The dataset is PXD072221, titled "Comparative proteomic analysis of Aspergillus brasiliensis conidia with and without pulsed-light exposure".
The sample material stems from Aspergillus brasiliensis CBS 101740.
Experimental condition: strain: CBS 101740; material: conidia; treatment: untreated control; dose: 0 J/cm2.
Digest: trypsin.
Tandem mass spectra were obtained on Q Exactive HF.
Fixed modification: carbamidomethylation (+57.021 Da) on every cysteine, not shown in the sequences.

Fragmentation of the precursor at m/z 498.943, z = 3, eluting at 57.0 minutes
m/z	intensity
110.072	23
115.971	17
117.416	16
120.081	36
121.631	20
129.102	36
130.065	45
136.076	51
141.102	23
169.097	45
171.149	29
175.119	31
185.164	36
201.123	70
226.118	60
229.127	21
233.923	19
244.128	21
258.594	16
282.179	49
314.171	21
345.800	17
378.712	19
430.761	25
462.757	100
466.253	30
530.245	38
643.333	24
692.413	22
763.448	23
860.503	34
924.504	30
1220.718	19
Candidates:
1. GSVVDIPALIHAM[Oxidation]R | 90%
Modifications: oxidation on M13
Calculated monoisotopic mass: 1493.8024 Da
Backbone bonds with an ion: 6 of 13
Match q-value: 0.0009
Protein: Phosphoglycerate dehydrogenase (ASPBRDRAFT_184765, A0A1L9UB71)
Location: 294-307
Species: Aspergillus brasiliensis
Neutral mass: 1493.807 Da
Peak labels:
110.072 → imm H
175.119 → y1+
226.118 → b3-H2O+
244.128 → b3+
282.179 → int(IPA)
314.171 → int(VVD)
378.712 → y6++
430.761 → y8-CH4SO++
462.757 → y8++
466.253 → y4-CH4SO+
530.245 → y4+
643.333 → y5+
860.503 → y8-CH4SO+
924.504 → y8+